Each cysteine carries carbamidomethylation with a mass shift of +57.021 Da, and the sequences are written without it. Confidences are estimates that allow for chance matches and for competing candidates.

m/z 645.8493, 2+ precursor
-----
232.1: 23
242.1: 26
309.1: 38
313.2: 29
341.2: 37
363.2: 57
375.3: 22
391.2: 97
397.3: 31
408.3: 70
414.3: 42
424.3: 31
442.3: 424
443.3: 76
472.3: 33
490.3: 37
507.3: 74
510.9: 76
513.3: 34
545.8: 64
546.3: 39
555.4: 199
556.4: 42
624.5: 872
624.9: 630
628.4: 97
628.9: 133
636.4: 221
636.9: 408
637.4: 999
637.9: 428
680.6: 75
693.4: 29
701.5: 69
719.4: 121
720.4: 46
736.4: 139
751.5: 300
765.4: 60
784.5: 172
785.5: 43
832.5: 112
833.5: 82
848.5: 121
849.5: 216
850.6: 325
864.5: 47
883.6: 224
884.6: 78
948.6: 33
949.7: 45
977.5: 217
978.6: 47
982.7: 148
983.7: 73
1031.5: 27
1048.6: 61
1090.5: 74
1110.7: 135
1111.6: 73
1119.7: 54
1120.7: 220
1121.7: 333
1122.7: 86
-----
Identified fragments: 232.1 (y2 +GR); 442.3 (y4 +PL); 555.4 (y5 +L); 784.5 (y7 +ND); 883.6 (y8 +V); 982.7 (y9 +V); 1110.7 (y10 +Q); 309.1 (b2 +(+43.01)-HQ); 408.3 (b3 +V); 507.3 (b4 +V); 736.4 (b6 +ND); 849.5 (b7 +L); 424.3 (y4-H2O); 391.2 (b3-NH3); 490.3 (b4-NH3); 719.4 (b6-NH3); 832.5 (b7-NH3); 636.9 (precursor-H2O²⁺); 443.3 (y4 isotope); 556.4 (y5 isotope); 720.4 (b6-NH3 isotope); 785.5 (y7 isotope); 884.6 (y8 isotope); 983.7 (y9 isotope); 1111.6 (y10 isotope)
Best candidate: (+43.01)-HQVVNDLPLGR
Confidence: 85%
Close rivals: nothing close
Chemical formula: C55H91N19O17
Monoisotopic mass: 1289.6840 Da
Mass error: +0.0 ppm
Intensity explained: 33%
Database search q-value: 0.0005
Protein match: Thioredoxin peroxidase (BAE27_10645, A0A1E7YS80)
Observed mass: 1289.684 Da
Residues whose order the peaks leave open: N5-D6, P8-L9, G10-R11

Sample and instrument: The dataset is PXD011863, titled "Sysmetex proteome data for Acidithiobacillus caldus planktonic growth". Sample organism: Acidithiobacillus caldus. Recorded for this sample: material: planktonic cells. The proteins were cleaved with trypsin. The measurements were made on LTQ Orbitrap Elite. Fragments were measured at unit resolution, so match them within 0.5 m/z.